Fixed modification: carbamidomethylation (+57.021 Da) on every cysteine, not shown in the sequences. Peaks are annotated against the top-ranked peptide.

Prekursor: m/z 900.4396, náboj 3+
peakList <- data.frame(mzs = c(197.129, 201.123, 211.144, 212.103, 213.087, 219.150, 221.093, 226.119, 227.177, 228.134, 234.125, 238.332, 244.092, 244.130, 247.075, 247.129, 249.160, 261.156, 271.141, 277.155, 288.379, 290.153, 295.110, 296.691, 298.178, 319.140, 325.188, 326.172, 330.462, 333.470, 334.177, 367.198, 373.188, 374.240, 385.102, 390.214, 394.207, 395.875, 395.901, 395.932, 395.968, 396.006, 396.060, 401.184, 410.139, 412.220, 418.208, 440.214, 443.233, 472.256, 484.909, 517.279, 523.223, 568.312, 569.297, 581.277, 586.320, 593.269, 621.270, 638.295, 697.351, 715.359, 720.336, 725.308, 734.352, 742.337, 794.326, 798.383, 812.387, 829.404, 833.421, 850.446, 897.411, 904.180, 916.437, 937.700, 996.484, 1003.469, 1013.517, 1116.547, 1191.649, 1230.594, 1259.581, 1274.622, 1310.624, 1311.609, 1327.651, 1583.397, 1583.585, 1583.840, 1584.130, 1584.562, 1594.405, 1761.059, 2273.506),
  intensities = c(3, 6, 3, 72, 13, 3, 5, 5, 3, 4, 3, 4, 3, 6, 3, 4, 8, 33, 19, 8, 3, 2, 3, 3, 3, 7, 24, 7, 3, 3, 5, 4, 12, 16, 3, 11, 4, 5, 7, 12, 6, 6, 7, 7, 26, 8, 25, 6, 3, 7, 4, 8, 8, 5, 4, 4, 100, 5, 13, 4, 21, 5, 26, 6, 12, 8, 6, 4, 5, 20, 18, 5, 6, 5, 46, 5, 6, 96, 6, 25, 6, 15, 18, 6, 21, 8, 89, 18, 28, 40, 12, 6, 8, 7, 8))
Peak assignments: y(2) at 261.156 | y(3) at 374.240 | y(5) at 586.320 | y(6) at 715.359 | y(7) at 829.404 | y(8) at 916.437 | y(9) at 1003.469 | y(10) at 1116.547 | y(11) at 1230.594 | y(12) at 1327.651 | b(3) at 271.141 | b(4) at 418.208 | b(5) at 517.279 | b(8) at 850.446 | b(9) at 1013.517 | b(11) at 1259.581 | y(2)-17 at 244.130 | y(5)-18 at 568.312 | y(5)-17 at 569.297 | y(6)-18 at 697.351 | y(7)-17 at 812.387 | y(12)-17 at 1310.624 | b(4)-17 at 401.184 | b(7)-17 at 720.336 | b(8)-17 at 833.421 | b(9)-17 at 996.484 | a(4) at 390.214 | int. LS at 201.123 | int. IP at 211.144 | int. PN at 212.103 | int. PD at 213.087 | int. GY at 221.093 | int. NL at 228.134 | int. NE at 244.092 | int. MD at 247.075 | int. YL-28 at 249.160 | int. YL at 277.155 | int. YM at 295.110 | int. GNF at 319.140 | int. IPN at 325.188 | int. DIP at 326.172 | int. GYL at 334.177 | int. YMD at 410.139 | int. PNLS at 412.220 | int. DIPN at 440.214 | int. LYMD at 523.223
Call: VGNFVGYLYMDIPNLSSNEPDINK 99%
Modified residues: none | Calculated mass: 2698.2949 Da | Error: +0.8 ppm | Matched intensity: 72% | Bond coverage: 16 of 23 | Protein: Staphylococcal nuclease domain-containing protein (A0A5K4F452) | Position in protein: 618-641 | Species: Schistosoma mansoni | Stretches of unproven order: V1-N3, G6-L8, M10-D11, P20-D21, N23-K24

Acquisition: The sample under study is from Schistosoma mansoni. Sample details: material: esophageal fragment; time: adult, 45 days after mouse infection. Proteins were cut into peptides with trypsin.